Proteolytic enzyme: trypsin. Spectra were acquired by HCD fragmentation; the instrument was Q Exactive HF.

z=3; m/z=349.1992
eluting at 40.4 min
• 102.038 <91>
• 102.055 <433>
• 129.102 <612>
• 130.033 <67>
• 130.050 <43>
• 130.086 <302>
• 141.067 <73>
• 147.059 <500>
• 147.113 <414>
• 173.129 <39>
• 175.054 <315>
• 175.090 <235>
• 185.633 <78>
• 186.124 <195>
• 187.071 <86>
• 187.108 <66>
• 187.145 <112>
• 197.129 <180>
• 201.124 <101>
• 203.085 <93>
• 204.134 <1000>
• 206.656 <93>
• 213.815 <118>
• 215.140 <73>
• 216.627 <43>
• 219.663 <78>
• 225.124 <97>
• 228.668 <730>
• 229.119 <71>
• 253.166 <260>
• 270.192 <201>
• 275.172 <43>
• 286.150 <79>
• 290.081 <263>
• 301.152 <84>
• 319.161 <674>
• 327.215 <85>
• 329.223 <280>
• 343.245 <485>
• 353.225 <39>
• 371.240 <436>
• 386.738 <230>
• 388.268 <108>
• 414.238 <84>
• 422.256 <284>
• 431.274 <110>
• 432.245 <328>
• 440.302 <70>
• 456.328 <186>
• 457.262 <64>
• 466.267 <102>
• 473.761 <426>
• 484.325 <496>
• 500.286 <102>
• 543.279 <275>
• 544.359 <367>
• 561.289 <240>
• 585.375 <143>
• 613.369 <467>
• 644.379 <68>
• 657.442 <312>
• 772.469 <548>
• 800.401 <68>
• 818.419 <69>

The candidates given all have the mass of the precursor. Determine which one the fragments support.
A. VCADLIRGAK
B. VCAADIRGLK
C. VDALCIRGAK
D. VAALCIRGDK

VCADLIRGAK, candidate A. Match counts for b and y ions: 11 for A, 6 for B, 5 for C and 3 for D.

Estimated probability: 99%
Fragment annotation:
| m/z | ion |
|---|---|
| 129.102 | y1-H2O |
| 130.086 | y1-NH3 |
| 147.113 | y1 |
| 175.090 | a2 |
| 201.124 | y2-NH3 |
| 203.085 | b2 |
| 275.172 | y3 |
| 290.081 | int(CAD) |
| 327.215 | int(IRG) |
| 329.223 | y6^2 |
| 386.738 | y7^2 |
| 422.256 | y8^2 |
| 431.274 | y4 |
| 440.302 | int(LIRG) |
| 473.761 | y9^2 |
| 544.359 | y5 |
| 657.442 | y6 |
| 772.469 | y7 |
Probably co-isolated: IRTIELDGK (3+, m/z 348.87): y2 204.134, b2 270.192, y3 319.161, b3 371.240, y4 432.245, b4 484.325, y5 561.289, b5 613.369